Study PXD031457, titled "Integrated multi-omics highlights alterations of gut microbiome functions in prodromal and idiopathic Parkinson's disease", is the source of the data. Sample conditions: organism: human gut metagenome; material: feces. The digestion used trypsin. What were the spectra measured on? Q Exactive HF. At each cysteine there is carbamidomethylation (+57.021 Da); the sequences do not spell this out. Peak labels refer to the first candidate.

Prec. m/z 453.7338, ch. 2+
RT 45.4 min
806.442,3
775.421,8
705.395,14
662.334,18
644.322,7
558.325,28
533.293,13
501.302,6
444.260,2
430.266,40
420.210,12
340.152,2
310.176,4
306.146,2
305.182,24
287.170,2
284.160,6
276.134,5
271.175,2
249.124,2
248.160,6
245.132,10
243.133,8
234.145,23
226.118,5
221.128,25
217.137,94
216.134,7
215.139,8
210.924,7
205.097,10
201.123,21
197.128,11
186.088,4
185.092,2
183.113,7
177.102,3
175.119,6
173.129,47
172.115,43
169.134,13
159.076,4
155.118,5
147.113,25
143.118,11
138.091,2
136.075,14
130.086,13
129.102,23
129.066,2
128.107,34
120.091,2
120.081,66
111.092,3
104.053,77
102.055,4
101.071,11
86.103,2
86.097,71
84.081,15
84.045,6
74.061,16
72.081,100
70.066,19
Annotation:
y1 +K: 147.113
y2 +T: 248.160
y3 +G: 305.182
y4 +D: 420.210
y5 +L: 533.293
y6 +E: 662.334
y7 +L: 775.421
b2 +ML: 245.132
y1-H2O: 129.102
y1-NH3: 130.086
y3-H2O: 287.170
y6-H2O: 644.322
a2: 217.137
imm T: 74.061
imm E-H2O: 84.045
imm K-NH3: 84.081
imm L/I: 86.097
imm E: 102.055
imm M: 104.053
Best match: MLELDGTK (0.99)
Modifications: none
Calculated mass: 905.4528 Da
Error: +0.3 ppm
Bonds covered: 7 of 7
Measured neutral mass: 905.453 Da
Order not fixed by the main ion series: none